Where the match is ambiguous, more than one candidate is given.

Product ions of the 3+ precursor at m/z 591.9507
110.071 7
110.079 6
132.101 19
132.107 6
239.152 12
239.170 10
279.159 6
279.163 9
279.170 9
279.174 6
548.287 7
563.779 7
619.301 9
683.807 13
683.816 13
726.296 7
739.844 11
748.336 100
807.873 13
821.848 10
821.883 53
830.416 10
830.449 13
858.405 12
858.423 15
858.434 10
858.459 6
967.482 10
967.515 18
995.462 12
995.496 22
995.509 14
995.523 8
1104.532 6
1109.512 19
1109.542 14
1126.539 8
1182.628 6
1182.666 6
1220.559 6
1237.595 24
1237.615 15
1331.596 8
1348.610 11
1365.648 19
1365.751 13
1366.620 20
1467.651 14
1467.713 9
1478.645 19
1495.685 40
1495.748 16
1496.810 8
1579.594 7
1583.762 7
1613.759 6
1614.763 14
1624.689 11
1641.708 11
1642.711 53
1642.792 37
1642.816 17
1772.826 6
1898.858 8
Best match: YLDRYFHNQEEFL
Confidence in the match: 99%
Alternative assignments: -
Mods: none | Elemental formula: C83H112N20O24 | Calculated mass: 1772.8158 Da | Precursor mass error: +8.1 ppm | Cleavages seen: 8 of 12 | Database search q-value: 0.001 | Protein: HLA class II histocompatibility antigen, DR beta 3 chain (HLA-DRB3, P79483) | Organism: Homo sapiens | Residues the ladder does not order: Y1-R4, Y5-F6
Annotation: 110.071 = imm. H, 132.101 = y1, 279.170 = y2, 548.287 = b4, 619.301 = b9²⁺, 683.816 = b10²⁺, 739.844 = b11-NH3²⁺, 748.336 = b11²⁺, 821.883 = b12²⁺, 830.416 = a6, 858.423 = b6, 967.482 = a7, 995.462 = b7, 1109.512 = b8, 1220.559 = b9-NH3, 1237.595 = b9, 1348.610 = b10-H2O, 1365.648 = y10-NH3, 1366.620 = b10, 1478.645 = b11-NH3, 1495.685 = b11, 1624.689 = b12-H2O, 1642.711 = b12

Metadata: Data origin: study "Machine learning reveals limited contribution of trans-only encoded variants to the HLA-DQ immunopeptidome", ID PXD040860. The sample derives from Homo sapiens. Recorded for this sample: run type: fraction series; strain: IHW09023; material: HLA-homozygous B lymphoblastoid cells; medium: RPMI with 15% fetal bovine serum and sodium pyruvate; extract: HLA-DQ-bound peptides (SPVL3 antibody affinity eluate); fraction: RP-HPLC fraction 23. Take into account that no protease digestion was applied to these peptides. MS used: TripleTOF 5600.